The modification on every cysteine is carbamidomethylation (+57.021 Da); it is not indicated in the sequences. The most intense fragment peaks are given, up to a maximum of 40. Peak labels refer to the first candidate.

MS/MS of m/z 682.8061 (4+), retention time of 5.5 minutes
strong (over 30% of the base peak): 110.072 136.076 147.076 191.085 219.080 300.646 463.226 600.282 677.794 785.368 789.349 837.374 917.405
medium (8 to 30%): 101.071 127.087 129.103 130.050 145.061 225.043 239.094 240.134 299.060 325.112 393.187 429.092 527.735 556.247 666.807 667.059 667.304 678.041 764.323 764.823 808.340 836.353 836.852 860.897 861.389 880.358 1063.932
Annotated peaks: 463.226: y5, 600.282: y6, 300.646: y6^2, 785.368: y8, 393.187: y8^2, 145.061: b2, 789.349: b8, 101.071: imm Q, 110.072: imm H, 136.076: imm Y
Peptide call: SGQSSRGERQGSSAGSSSSYGQHGSGSR
Conf.: 60%
Could also be: none of these [40%]

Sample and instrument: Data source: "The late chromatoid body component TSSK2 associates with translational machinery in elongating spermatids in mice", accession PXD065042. The sample originates from Mus musculus. Sample details: strain: C57BL/6; material: testis lysate; treatment: control mouse IgG immunoprecipitation; extract: co-immunoprecipitation on Protein G beads. Digestion protease: trypsin. The instrument in this experiment was Q Exactive HF; ions were fragmented by HCD.